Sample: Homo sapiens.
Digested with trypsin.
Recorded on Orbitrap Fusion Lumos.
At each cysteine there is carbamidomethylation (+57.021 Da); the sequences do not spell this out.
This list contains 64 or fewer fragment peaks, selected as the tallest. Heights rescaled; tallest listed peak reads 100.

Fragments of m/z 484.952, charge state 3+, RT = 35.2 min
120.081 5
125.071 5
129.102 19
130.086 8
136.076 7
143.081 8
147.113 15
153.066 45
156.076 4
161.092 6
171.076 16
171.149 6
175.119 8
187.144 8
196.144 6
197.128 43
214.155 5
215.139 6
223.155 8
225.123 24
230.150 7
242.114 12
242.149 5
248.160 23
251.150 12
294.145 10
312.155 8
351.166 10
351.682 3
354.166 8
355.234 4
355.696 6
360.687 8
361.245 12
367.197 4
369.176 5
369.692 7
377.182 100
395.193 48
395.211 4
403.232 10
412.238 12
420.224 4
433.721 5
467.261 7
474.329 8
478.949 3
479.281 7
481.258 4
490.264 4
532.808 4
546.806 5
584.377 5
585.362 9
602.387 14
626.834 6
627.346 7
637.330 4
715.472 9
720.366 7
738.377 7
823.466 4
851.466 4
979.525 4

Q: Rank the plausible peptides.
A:
- HLKEETIQIITK 99%

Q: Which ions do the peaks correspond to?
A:
129.102,y_1-H2O
130.086,y_1-NH3
147.113,y_1
223.155,a_2
230.150,y_2-H2O
248.160,y_2
251.150,b_2
355.234,internal IQI
360.687,b_6-H2O 2+
361.245,y_3
369.692,b_6 2+
474.329,y_4
478.949,p-H2O 3+
479.281,p-NH3 3+
481.258,b_8-H2O 2+
490.264,b_8 2+
546.806,b_9 2+
584.377,y_5-H2O
585.362,y_5-NH3
602.387,y_5
637.330,b_5
715.472,y_6
720.366,b_6-H2O
738.377,b_6
823.466,a_7
851.466,b_7
979.525,b_8

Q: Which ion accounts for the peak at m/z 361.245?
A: The peak at m/z 361.245 is the ion y_3, which here means the last 3 residues (ITK), charge 1+.

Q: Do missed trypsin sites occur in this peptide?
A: 1 missed, following K3.

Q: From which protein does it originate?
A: Ubiquitin carboxyl-terminal hydrolase 25 (USP25, Q9UHP3), residues 752 to 763.